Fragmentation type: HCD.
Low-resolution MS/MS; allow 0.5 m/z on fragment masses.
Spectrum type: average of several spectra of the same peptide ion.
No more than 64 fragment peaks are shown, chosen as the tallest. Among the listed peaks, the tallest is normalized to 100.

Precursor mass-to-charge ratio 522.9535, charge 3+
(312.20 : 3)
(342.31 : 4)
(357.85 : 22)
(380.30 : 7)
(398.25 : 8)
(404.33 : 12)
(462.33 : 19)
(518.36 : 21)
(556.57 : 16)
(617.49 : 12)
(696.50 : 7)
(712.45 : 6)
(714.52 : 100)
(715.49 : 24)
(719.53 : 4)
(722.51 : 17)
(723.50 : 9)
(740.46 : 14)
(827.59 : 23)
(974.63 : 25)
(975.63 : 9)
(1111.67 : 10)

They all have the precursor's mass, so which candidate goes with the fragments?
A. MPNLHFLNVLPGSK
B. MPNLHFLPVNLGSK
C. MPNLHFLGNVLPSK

Option B: MPNLHFLPVNLGSK. Match counts for b and y ions: 7 for A, 10 for B and 7 for C.

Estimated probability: 0.99
Fragment ions: 357.85 = y7++; 404.33 = y4; 518.36 = y5; 556.57 = y10++; 617.49 = y6; 696.50 = y7-H2O; 712.45 = a6; 714.52 = y7; 715.49 = y7 M+1; 722.51 = b6-H2O; 723.50 = b6-H2O M+1; 740.46 = b6; 827.59 = y8; 974.63 = y9; 975.63 = y9 M+1; 1111.67 = y10